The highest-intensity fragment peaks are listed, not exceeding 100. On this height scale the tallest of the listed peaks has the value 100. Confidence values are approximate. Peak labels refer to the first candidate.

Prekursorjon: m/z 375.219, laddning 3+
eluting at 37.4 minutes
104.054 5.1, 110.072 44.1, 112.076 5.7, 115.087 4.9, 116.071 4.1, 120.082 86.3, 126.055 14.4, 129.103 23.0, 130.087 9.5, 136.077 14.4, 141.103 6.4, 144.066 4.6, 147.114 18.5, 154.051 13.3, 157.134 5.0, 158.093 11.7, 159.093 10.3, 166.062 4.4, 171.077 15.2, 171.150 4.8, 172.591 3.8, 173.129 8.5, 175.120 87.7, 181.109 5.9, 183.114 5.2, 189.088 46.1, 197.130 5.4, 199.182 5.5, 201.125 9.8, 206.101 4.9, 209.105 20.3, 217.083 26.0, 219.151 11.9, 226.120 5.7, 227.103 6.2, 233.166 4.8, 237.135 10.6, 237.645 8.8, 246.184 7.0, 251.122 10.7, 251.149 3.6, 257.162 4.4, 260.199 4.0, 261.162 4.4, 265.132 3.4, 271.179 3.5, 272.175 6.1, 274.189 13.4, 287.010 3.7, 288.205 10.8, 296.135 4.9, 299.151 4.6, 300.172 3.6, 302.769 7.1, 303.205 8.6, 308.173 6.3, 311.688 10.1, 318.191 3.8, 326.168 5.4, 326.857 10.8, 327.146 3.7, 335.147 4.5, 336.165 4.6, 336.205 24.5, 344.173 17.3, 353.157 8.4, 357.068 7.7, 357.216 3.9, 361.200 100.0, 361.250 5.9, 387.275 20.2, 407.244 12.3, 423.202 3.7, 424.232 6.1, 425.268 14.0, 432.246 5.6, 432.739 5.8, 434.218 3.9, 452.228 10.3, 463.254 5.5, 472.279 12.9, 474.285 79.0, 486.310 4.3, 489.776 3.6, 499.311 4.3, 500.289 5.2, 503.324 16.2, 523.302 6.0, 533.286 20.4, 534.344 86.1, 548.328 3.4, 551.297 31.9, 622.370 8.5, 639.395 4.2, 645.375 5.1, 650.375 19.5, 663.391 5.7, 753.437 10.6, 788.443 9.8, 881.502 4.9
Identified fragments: y1 (175.12), y2 (361.20), y3 (474.29), y3^2+ (237.65), y7 (788.44), y8^2+ (463.25), b3 (336.21), b4 (407.24), b6 (551.30), y1-NH3 (158.09), y2-NH3 (344.17), y2-NH3^2+ (172.59), b3-H2O (318.19), b6-H2O (533.29), a2 (171.15), a6 (523.30), int HAS (296.14), int VHA (308.17), int HASG (353.16), int SGVI (357.22), H immonium (110.07), W immonium (159.09)
Possible sequences:
1. VVHASGVIWR [secure, 99%]
PTMs: none; Calculated mass: 1122.6298 Da; Intensity explained: 38%; Precursor neutral mass: 1122.635 Da; Residues the ladder does not order: S5-G6

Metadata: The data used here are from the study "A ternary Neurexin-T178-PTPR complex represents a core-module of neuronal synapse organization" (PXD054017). Species listed for the study: Mus musculus and Rattus norvegicus. Digestion enzyme: trypsin. Fragmentation was done with HCD.